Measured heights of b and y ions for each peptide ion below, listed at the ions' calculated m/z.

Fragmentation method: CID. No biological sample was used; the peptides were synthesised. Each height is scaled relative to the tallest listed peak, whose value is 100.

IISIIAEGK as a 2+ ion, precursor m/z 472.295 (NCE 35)
<peaks>
mz[147.113]=1 (y1+)
mz[204.134]=2 (y2+)
mz[227.175]=26 (b2+)
mz[314.207]=2 (b3+)
mz[333.177]=2 (y3+)
mz[359.211]=1 (y7++)
mz[404.214]=5 (y4+)
mz[427.292]=3 (b4+)
mz[517.298]=7 (y5+)
mz[540.376]=3 (b5+)
mz[611.413]=2 (b6+)
mz[630.382]=4 (y6+)
mz[717.414]=100 (y7+)
mz[740.455]=2 (b7+)
mz[797.477]=1 (b8+)
mz[830.498]=2 (y8+)
</peaks>

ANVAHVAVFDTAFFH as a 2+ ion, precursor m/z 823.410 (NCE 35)
<peaks>
mz[285.156]=9 (b3+)
mz[303.145]=16 (y2+)
mz[332.182]=1 (b7++)
mz[356.193]=5 (b4+)
mz[450.214]=12 (y3+)
mz[455.251]=2 (b9++)
mz[492.235]=1 (y8++)
mz[493.252]=19 (b5+)
mz[521.251]=9 (y4+)
mz[563.288]=5 (b11++)
mz[577.287]=5 (y10++)
mz[592.320]=45 (b6+)
mz[622.298]=21 (y5+)
mz[645.817]=25 (y11++)
mz[663.357]=32 (b7+)
mz[672.341]=13 (b13++)
mz[681.336]=20 (y12++)
mz[730.870]=82 (y13++)
mz[737.325]=23 (y6+)
mz[762.426]=53 (b8+)
mz[787.891]=5 (y14++)
mz[884.394]=37 (y7+)
mz[909.494]=16 (b9+)
mz[983.462]=26 (y8+)
mz[1024.521]=21 (b10+)
mz[1054.499]=84 (y9+)
mz[1125.569]=8 (b11+)
mz[1153.568]=31 (y10+)
mz[1196.606]=15 (b12+)
mz[1290.627]=19 (y11+)
mz[1343.674]=23 (b13+)
mz[1361.664]=24 (y12+)
mz[1460.732]=4 (y13+)
mz[1490.743]=100 (b14+)
</peaks>

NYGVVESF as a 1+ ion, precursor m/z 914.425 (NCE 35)
<peaks>
mz[278.114]=14 (b2+)
mz[335.135]=51 (b3+)
mz[382.161]=5 (y3+)
mz[434.203]=79 (b4+)
mz[481.229]=27 (y4+)
mz[533.272]=78 (b5+)
mz[580.298]=6 (y5+)
mz[637.319]=28 (y6+)
mz[662.314]=88 (b6+)
mz[749.346]=100 (b7+)
mz[800.383]=27 (y7+)
</peaks>